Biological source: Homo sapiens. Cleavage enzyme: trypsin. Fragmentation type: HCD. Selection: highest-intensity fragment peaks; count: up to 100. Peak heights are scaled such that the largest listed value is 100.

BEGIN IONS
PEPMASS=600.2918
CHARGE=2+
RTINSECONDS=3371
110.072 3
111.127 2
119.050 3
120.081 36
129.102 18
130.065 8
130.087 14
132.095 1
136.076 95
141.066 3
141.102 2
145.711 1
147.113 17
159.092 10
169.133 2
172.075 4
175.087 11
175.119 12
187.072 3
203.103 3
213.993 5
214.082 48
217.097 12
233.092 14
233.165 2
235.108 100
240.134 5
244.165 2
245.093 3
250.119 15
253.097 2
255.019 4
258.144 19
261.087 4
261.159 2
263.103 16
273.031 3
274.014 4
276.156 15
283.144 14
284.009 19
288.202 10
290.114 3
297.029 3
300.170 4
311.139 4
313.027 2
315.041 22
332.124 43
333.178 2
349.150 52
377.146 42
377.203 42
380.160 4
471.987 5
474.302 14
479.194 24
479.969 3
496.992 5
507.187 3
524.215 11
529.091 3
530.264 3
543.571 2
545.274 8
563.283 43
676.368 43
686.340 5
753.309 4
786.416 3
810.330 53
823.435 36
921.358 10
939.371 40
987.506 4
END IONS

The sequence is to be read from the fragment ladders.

With m/z 600.2918 and charge 2+, the precursor has a neutral mass of 1198.569 Da.

y series, C-terminal end first, starting from the mass of water plus a proton (19.018):
y1 147.113: +128.095 = K
y2 276.156: +129.043 = E
y3 377.203: +101.047 = T
y4 563.283: +186.080 = W
y5 676.368: +113.085 = L/I
y6 823.435: +147.067 = F
Intact peptide (MH+) less the final y ion: 376.14 = residues left unassigned

Beginning at a proton (1.007), read the b ions from the N-terminus:
b? 214.082: +213.075 = residues left unassigned
b? 377.146: +163.064 = Y
b? 524.215: +147.069 = F

Reading, N- to C-terminus: (213.075 Da)YFLWTEK (unresolved stretches are given as masses). L stands for leucine or isoleucine, which have the same mass.

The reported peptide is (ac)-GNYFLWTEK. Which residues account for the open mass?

Gap 213.075 -> (ac)-GN (213.075)
Whole peptide: calculated 1198.566 Da, measured 1198.569.

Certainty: 0.99
Fragment assignments: y1 at 147.113, y2 at 276.156, y3 at 377.203, y4 at 563.283, y5 at 676.368, y6 at 823.435, b2 at 214.082, b3 at 377.146, b4 at 524.215, y1-18 at 129.102, y1-17 at 130.087, y2-18 at 258.144, y4-18 at 545.274, b4-17 at 507.187, a3 at 349.150, int. FL-28 at 233.165, int. FL at 261.159, int. YF-28 at 283.144, int. LW at 300.170, int. YF at 311.139, int. LWTE at 530.264, imm(F) at 120.081, imm(Y) at 136.076, imm(W) at 159.092